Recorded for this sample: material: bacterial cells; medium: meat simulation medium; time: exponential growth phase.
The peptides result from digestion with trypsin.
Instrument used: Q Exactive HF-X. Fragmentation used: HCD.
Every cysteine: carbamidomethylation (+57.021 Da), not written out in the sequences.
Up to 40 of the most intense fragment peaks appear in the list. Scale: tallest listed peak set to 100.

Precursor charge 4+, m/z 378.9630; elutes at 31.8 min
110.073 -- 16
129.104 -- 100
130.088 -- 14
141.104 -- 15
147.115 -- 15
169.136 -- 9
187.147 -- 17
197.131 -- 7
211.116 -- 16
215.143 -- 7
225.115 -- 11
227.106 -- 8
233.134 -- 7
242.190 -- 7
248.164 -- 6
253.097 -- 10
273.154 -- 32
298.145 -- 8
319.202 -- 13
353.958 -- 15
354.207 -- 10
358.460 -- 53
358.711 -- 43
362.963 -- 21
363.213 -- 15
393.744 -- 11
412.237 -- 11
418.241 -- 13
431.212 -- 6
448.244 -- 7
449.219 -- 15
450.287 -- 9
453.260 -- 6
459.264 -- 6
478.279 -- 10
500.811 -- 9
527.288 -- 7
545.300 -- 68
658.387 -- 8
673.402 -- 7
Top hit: M(ox)IDHTLLKPEATK, 99%
Mods: oxidation on M1; Chemical formula: C66H113N17O21S; Calculated mass: 1511.8018 Da; Bonds covered: 10 of 12; Protein match: Deoxyribose-phosphate aldolase (deoC, A0AAW8RDN6); Order not fixed by the main ion series: M1-I2, D3-H4
Fragment matches: 110.073 Imm-H; 129.104 y1-H2O; 130.088 y1-NH3; 147.115 y1; 197.131 b2-CH4SO; 233.134 a2; 248.164 y2; 273.154 y5++; 298.145 internal PEA; 319.202 y3; 362.963 prec-CH4SO++++; 363.213 prec-CH4SO++++ 13C; 393.744 y7++; 418.241 y11+++; 448.244 y4; 449.219 b4-CH4SO; 450.287 y8++; 500.811 y9++; 527.288 y5-H2O; 545.300 y5; 673.402 y6